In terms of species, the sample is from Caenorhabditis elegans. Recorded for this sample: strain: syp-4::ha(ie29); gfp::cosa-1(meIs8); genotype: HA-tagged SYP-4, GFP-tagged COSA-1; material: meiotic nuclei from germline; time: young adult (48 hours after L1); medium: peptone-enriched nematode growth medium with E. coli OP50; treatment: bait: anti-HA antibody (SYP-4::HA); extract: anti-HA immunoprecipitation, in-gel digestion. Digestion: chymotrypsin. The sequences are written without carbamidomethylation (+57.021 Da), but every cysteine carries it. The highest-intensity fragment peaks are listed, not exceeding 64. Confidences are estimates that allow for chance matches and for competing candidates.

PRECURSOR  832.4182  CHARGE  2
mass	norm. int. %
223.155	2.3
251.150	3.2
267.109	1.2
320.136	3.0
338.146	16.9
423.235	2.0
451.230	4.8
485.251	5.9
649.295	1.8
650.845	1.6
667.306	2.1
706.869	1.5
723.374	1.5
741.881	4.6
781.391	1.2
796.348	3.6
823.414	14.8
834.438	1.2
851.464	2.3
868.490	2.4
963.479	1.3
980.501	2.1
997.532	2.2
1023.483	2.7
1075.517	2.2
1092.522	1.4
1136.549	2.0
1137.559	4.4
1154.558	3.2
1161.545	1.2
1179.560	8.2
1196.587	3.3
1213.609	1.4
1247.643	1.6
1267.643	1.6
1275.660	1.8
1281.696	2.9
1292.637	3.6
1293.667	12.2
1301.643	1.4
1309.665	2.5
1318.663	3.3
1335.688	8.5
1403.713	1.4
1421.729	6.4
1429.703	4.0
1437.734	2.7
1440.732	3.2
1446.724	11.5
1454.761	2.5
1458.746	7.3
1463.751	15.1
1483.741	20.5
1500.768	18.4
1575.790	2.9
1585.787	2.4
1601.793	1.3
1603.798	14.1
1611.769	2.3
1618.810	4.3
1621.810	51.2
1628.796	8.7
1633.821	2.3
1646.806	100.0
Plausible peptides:
- AEHLSEEARRRFY: almost certain, 99%
Modifications: none
Theoretical neutral mass: 1662.8227 Da
Mass error: -0.5 ppm
Bond coverage: 9 of 12
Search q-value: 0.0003
Protein's organism: Caenorhabditis elegans
Order not shown by the fragments: A1-E2, S5-E6, A8-R9
Labelled peaks: b_3-H2O 320.136; b_3 338.146; a_4 423.235; b_4 451.230; y_3 485.251; b_6-H2O 649.295; b_6 667.306; y_11-H2O(2+) 723.374; b_12(2+) 741.881; b_7 796.348; parent-H2O(2+) 823.414; y_6-NH3 851.464; y_6 868.490; y_7-NH3 980.501; y_7 997.532; b_9 1023.483; y_9-NH3 1196.587; y_9 1213.609; y_10-NH3 1309.665; b_11-NH3 1318.663; b_11 1335.688; y_11-NH3 1446.724; y_11 1463.751